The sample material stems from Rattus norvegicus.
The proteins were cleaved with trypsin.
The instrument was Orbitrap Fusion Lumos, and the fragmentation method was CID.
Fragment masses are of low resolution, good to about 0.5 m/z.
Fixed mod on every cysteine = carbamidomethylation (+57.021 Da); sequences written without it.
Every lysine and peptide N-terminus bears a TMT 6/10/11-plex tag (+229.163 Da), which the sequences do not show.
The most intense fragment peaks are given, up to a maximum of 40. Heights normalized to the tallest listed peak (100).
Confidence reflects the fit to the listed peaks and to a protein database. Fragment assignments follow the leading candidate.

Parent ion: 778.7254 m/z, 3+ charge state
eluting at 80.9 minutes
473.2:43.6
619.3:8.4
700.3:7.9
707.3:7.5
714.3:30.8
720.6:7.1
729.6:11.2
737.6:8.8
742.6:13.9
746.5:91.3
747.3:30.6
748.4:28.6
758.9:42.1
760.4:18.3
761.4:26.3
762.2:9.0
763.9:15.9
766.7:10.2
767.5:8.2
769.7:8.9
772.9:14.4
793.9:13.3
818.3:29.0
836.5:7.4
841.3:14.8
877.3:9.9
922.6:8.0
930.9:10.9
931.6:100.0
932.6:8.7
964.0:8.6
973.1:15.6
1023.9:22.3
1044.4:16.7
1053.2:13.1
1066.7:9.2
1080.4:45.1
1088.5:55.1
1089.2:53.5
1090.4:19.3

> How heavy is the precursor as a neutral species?
2333.154 Da, calculated as (m/z − 1.00728) × 3.

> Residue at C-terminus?
The residue is arginine (R).

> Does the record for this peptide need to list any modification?
No modification to report.

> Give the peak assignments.
- y4, 473.2
- y7 +ECD, 877.3
- y11^2+, 758.9
- y15^2+, 973.1
- b3 +CTQ, 619.3
- b5 +QA, 818.3
- b9^2+, 729.6
- b10^2+ +E, 793.9
- b12^2+ +CD, 931.6
- b14^2+ +NA, 1023.9
- b15^2+ +L, 1080.4
- b9-18^2+, 720.6
- parent-18^3+, 772.9

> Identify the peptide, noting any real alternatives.
CTQQAPGQKECDNALR, secure

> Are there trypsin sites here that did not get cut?
Missed cleavage count: 1; located after K9.

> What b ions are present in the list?
b3, b5, b9, b10, b12, b14 and b15.

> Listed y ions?
y4, y7, y11 and y15.

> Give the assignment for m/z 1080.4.
m/z 1080.4 is due to b15^2+, that is, the first 15 residues (CTQQAPGQKECDNAL), charge 2+.